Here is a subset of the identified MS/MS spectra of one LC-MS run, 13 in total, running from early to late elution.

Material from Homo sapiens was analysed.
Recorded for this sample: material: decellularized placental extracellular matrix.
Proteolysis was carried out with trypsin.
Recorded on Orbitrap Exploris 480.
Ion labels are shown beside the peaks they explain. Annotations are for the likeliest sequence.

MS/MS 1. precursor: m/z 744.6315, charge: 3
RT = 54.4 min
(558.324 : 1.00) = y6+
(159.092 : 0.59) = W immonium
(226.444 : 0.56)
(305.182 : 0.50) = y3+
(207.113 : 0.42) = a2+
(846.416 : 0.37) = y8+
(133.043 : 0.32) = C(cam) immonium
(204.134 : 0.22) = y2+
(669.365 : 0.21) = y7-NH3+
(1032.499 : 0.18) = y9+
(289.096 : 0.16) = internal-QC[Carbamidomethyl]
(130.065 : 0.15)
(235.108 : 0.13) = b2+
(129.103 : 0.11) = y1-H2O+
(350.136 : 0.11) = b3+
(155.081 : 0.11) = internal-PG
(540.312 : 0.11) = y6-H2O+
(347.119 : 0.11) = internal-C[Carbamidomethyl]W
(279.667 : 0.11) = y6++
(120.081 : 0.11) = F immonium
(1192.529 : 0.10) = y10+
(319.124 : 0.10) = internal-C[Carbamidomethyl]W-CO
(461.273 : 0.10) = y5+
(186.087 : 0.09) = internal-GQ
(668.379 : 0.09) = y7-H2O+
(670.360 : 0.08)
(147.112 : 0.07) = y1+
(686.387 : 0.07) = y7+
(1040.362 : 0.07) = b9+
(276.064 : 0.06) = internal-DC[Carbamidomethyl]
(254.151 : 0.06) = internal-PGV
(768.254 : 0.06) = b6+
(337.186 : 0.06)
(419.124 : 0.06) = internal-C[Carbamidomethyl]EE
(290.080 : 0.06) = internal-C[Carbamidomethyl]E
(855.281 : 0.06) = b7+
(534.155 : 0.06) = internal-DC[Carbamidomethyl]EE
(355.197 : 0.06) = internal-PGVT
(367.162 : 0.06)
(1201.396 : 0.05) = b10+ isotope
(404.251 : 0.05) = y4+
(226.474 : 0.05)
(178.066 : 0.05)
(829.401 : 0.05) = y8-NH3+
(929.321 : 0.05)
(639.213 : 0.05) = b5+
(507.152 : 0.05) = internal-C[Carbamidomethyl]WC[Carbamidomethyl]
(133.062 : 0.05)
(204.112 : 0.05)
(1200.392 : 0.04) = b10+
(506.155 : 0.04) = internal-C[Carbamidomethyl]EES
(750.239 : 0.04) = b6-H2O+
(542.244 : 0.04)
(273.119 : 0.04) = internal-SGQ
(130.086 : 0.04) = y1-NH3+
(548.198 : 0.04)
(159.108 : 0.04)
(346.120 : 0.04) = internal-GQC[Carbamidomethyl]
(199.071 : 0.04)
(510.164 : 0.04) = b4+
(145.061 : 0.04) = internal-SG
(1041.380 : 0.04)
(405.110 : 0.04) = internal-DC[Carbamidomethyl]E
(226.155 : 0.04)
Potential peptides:
#1 SFDC[Carbamidomethyl]EESGQC[Carbamidomethyl]WC[Carbamidomethyl]QPGVTGK 99%

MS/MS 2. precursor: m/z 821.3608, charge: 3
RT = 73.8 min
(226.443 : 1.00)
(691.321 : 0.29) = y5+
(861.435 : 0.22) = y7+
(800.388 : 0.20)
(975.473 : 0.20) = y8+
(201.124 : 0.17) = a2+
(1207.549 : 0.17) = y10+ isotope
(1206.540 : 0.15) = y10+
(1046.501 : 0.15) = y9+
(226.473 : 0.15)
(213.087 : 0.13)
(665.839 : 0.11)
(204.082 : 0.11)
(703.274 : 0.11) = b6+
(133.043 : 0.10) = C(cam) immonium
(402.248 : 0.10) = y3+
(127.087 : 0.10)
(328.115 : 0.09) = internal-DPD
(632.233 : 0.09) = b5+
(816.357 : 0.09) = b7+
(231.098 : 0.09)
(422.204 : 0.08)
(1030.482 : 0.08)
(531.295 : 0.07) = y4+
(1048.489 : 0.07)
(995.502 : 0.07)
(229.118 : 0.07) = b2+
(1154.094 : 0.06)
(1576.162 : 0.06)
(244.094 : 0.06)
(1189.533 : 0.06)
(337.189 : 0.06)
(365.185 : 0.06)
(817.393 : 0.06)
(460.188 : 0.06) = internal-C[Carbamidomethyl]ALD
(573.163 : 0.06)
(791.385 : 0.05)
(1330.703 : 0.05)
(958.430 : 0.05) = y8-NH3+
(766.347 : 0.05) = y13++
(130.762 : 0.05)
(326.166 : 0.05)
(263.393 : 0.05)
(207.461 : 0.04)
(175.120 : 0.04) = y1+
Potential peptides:
#1 DINEC[Carbamidomethyl]ALDPDIC[Carbamidomethyl]ANGIC[Carbamidomethyl]ENLR 99%

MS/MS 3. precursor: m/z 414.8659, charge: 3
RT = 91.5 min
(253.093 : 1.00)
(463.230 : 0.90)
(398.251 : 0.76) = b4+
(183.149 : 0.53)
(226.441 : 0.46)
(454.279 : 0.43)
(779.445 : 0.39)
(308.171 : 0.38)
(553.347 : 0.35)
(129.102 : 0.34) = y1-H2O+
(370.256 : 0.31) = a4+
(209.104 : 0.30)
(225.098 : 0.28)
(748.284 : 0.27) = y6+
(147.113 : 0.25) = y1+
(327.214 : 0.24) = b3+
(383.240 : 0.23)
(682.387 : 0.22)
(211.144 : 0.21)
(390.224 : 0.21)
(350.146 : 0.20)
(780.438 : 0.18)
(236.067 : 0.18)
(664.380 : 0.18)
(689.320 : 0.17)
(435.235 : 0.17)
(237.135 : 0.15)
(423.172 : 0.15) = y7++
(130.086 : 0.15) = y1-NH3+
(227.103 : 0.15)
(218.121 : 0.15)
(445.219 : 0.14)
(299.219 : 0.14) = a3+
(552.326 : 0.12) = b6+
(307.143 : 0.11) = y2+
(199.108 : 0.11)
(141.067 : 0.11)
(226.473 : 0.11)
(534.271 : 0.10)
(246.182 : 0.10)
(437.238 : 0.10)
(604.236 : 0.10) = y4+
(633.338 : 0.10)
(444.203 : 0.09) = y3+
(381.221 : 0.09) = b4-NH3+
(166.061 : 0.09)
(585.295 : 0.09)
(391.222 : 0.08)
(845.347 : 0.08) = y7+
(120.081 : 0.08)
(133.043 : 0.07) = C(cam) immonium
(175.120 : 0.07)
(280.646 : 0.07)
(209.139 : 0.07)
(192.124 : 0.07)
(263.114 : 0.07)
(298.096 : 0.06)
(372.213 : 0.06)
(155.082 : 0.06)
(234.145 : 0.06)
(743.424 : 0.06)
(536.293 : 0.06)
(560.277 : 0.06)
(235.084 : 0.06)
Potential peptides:
#1 RGLAPGSC[Carbamidomethyl]HC[Carbamidomethyl]K 99%
Probable co-eluting peptide: DHPLPEVAHVK, 3+, precursor 414.56. Ions: 246.18 = y2+; 253.09 = b2+; 350.15 = b3+; 383.24 = y3+; 454.28 = y4+; 463.23 = b4+; 553.35 = y5+; 682.39 = y6+; 779.45 = y7+

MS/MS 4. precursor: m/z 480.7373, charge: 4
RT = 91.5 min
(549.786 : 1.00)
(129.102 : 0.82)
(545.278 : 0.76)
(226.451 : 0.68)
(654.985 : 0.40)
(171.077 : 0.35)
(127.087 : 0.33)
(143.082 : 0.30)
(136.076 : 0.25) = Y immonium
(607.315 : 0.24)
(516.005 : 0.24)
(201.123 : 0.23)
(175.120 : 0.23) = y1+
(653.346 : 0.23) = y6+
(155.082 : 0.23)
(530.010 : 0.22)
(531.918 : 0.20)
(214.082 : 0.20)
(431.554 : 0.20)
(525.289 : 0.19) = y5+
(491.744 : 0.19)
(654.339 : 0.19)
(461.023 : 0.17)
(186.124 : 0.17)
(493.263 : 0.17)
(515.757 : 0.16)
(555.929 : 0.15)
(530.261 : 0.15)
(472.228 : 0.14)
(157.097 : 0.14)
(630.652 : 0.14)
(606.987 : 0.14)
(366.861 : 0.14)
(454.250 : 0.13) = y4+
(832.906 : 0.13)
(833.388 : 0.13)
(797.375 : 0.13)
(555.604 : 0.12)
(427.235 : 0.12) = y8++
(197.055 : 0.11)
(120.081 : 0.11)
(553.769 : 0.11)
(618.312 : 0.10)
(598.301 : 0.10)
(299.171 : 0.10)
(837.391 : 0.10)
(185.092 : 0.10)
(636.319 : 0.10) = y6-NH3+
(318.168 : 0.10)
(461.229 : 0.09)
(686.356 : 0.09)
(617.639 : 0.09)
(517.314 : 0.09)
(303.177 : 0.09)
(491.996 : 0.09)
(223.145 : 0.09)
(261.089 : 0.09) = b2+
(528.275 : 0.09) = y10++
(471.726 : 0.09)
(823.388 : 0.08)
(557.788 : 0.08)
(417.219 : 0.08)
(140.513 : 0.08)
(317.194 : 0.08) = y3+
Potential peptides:
#1 MEKYVVDSDTVQAHAAR 90%

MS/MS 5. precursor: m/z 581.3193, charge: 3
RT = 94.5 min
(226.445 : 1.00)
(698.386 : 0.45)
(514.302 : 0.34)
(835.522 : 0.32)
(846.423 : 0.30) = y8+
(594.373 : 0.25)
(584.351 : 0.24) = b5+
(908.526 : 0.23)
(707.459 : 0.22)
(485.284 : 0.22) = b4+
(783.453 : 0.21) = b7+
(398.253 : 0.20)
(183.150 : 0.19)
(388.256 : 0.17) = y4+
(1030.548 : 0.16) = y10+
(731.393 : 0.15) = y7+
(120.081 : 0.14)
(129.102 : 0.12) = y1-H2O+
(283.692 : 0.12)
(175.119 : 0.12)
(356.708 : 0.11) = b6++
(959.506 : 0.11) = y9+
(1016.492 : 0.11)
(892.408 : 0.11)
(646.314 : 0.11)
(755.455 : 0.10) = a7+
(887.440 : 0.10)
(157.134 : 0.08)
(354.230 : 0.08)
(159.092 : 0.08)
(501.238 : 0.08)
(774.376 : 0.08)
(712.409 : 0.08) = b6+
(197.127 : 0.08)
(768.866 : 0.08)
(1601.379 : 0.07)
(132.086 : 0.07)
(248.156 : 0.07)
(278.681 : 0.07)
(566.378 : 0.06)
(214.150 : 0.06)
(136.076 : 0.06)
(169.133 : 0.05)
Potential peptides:
#1 LRSQVQALDDEVGALK 90%

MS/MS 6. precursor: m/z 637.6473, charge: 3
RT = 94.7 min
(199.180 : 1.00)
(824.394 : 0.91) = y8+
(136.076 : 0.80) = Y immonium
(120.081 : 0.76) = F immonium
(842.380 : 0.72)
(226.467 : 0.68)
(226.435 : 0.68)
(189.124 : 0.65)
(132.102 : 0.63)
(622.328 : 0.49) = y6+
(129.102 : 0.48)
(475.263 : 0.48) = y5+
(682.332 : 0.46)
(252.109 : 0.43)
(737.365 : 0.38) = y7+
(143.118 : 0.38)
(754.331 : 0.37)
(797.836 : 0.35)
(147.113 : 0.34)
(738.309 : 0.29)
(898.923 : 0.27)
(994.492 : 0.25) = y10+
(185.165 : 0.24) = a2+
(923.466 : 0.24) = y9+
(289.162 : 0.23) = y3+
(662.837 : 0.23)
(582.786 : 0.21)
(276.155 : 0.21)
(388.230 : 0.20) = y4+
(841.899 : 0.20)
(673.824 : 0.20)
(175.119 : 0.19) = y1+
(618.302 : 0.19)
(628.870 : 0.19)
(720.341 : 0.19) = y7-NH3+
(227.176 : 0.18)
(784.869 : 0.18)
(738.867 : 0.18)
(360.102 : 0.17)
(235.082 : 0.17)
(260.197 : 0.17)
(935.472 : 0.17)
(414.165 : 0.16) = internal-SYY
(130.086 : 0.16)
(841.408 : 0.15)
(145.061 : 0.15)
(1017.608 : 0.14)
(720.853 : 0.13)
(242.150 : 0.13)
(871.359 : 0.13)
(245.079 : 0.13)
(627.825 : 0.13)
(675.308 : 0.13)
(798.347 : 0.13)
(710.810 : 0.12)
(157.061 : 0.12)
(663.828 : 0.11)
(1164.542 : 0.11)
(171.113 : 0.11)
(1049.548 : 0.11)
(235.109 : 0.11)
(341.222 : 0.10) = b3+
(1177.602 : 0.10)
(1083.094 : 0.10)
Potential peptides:
#1 VLQSYYYAVSDFSVGGR 99%

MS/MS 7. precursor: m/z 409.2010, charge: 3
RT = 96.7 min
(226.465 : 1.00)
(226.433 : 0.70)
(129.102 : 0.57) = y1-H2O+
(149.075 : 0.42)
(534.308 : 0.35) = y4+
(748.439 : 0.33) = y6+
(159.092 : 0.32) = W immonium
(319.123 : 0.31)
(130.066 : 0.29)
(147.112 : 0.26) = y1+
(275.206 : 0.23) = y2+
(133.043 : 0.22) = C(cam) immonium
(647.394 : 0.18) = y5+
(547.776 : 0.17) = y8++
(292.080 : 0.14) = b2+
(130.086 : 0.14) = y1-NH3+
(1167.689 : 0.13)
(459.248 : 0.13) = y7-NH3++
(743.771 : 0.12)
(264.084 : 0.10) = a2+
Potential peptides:
#1 MC[Carbamidomethyl]WTLC[Carbamidomethyl]VKK 99%

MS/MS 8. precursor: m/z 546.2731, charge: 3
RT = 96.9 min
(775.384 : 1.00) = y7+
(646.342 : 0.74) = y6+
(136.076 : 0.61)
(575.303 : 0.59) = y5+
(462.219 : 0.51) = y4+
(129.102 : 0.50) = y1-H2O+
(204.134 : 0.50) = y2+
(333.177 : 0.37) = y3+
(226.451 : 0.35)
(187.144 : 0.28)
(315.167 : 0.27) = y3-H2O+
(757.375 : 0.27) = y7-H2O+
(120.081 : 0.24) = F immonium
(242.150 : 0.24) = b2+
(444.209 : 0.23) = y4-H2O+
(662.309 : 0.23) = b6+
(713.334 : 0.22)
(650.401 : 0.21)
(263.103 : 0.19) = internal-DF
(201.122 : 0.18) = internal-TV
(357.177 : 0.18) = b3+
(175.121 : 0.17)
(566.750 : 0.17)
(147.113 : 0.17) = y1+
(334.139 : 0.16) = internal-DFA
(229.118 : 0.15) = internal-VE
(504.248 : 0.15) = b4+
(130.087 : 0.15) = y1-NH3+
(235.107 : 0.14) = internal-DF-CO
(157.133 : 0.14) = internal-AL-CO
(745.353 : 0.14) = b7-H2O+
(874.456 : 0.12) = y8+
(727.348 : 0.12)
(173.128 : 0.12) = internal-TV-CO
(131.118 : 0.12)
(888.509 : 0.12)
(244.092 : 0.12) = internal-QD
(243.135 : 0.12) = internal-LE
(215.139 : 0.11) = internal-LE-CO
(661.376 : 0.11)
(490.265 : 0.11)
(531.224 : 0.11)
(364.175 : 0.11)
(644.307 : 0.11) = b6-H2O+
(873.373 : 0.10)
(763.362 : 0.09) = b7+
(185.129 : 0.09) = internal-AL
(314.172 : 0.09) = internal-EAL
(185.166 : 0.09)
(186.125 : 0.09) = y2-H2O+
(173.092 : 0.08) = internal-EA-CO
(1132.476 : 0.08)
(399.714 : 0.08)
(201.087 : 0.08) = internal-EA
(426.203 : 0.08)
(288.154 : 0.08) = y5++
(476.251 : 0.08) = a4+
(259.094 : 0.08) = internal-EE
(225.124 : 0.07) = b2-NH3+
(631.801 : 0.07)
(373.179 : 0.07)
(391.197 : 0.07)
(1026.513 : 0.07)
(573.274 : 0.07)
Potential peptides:
#1 LQDFASTVEALEEGK 99%

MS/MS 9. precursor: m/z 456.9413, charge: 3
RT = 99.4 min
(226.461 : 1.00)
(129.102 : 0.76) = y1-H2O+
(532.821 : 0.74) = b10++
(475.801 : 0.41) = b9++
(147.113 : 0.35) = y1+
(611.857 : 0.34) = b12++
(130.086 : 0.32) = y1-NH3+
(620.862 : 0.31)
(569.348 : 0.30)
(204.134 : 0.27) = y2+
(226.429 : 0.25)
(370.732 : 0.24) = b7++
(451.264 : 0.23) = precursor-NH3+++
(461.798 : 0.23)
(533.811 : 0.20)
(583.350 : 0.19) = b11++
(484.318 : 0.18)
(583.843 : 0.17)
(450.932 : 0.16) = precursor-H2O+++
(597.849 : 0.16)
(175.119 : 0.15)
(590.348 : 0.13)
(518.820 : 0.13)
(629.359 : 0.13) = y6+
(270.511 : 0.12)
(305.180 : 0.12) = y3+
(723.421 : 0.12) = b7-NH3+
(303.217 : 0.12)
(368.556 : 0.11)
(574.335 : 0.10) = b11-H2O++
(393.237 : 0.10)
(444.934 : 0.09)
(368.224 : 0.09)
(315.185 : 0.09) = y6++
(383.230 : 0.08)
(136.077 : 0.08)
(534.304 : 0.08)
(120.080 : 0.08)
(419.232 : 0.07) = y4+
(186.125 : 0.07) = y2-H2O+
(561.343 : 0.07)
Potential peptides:
#1 LRLRGGSPLNTGK 90%

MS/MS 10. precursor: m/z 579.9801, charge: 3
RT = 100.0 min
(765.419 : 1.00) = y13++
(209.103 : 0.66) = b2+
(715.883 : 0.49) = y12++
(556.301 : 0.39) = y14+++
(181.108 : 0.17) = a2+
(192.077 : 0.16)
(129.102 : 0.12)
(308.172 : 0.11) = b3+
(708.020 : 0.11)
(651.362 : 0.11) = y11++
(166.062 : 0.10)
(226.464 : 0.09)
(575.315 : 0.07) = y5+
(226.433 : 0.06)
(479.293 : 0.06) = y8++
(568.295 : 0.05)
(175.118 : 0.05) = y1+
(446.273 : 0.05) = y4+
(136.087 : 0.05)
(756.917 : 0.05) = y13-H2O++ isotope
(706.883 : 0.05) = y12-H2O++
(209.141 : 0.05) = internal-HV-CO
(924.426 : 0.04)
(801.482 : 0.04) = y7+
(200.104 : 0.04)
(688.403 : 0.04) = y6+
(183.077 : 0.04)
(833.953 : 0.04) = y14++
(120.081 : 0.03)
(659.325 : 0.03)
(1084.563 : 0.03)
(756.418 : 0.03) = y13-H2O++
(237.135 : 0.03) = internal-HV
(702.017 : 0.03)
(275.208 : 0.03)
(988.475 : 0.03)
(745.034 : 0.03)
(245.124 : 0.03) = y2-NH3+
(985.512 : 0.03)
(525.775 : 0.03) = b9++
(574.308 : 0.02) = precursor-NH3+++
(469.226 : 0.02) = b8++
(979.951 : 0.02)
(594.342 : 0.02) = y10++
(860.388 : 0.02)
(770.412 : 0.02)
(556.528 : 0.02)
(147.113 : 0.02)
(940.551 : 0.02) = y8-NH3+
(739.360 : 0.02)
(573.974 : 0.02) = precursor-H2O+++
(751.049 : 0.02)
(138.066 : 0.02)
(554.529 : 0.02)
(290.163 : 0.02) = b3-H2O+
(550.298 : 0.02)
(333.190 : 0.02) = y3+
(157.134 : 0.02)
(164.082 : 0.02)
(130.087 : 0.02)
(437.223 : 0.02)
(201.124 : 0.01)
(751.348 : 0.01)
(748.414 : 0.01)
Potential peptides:
#1 AHVENTERLIEIASR 99%

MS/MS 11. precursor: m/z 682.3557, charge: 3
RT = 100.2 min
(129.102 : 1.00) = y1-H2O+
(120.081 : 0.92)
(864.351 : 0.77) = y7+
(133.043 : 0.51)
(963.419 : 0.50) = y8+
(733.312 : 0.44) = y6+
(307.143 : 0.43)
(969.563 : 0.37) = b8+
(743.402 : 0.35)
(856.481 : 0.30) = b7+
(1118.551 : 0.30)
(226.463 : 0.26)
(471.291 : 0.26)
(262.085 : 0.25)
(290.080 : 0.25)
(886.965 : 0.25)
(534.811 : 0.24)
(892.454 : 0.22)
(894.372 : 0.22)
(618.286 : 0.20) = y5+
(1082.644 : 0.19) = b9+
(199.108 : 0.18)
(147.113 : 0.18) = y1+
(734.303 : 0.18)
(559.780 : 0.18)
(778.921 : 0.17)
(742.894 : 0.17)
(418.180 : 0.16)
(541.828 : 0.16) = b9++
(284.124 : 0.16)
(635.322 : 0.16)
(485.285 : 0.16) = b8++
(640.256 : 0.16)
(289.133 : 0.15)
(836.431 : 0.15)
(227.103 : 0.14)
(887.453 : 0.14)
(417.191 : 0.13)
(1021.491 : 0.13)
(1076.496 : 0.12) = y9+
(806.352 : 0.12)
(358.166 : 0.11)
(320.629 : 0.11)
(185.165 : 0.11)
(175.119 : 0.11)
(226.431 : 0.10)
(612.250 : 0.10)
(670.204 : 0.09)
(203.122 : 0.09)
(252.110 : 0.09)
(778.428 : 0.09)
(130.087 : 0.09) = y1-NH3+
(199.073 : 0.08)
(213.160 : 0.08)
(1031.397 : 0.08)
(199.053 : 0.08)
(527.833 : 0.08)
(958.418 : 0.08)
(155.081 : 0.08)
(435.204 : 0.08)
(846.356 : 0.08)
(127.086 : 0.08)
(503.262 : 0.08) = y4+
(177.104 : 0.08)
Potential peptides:
#1 IKKLEDEILVMDDQNNK 99%

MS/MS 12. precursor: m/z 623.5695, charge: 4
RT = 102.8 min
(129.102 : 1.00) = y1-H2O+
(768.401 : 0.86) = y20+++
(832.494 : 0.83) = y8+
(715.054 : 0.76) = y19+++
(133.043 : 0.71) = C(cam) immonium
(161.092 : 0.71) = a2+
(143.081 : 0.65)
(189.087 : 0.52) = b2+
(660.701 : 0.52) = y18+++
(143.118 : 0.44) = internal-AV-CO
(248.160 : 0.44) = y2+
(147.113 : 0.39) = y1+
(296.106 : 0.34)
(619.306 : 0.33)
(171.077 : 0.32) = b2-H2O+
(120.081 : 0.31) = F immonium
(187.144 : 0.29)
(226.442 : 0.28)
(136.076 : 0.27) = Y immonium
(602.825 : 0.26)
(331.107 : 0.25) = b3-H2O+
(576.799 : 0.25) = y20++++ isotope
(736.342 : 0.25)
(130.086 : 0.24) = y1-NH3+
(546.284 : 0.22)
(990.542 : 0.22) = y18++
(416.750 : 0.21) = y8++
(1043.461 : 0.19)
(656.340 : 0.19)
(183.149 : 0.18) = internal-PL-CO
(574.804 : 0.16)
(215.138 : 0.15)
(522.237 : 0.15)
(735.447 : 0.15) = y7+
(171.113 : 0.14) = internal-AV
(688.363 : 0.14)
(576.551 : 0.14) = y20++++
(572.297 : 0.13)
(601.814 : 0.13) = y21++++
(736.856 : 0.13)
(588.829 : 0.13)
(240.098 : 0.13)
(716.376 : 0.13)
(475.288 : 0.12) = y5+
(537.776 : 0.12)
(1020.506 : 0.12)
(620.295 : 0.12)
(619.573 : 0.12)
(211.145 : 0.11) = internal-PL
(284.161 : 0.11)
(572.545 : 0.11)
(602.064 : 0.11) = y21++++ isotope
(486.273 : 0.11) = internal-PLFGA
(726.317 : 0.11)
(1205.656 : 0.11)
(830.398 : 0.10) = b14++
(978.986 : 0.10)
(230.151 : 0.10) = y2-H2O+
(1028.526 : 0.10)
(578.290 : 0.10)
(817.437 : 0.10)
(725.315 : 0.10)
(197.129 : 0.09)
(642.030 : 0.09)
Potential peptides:
#1 STC[Carbamidomethyl]YGGYKRGQC[Carbamidomethyl]IKPLFGAVTK 90%

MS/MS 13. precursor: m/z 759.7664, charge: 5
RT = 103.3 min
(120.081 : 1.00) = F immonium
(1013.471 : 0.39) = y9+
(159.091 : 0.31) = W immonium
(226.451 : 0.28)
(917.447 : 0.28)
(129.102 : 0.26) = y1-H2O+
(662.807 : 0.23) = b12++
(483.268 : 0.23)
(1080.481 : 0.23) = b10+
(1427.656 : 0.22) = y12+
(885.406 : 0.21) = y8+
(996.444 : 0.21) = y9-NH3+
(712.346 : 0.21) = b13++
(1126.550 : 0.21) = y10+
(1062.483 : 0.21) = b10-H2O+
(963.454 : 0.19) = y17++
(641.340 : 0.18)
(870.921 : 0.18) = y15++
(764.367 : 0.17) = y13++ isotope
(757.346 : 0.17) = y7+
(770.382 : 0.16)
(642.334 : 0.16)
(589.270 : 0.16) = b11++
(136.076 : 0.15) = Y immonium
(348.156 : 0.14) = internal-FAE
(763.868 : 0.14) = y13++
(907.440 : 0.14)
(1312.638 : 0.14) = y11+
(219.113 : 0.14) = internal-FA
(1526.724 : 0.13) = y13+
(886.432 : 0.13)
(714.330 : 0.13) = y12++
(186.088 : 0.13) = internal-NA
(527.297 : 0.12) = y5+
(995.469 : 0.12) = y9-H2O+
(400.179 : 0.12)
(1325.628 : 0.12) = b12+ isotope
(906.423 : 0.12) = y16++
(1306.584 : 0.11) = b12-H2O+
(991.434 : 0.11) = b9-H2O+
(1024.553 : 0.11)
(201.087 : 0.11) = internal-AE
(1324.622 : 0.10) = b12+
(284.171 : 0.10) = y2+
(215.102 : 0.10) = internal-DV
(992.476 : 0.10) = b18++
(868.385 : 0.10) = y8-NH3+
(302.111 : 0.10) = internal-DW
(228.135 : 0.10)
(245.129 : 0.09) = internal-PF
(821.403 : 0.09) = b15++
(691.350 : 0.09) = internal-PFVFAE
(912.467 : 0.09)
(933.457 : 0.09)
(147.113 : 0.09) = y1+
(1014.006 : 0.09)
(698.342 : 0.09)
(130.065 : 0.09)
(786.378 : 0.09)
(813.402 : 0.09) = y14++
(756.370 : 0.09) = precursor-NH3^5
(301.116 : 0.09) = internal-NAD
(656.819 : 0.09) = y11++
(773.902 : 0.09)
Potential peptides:
#1 EGDLSTKYDAPFVFAEVNADVVDWIQQDDGSVHK 90%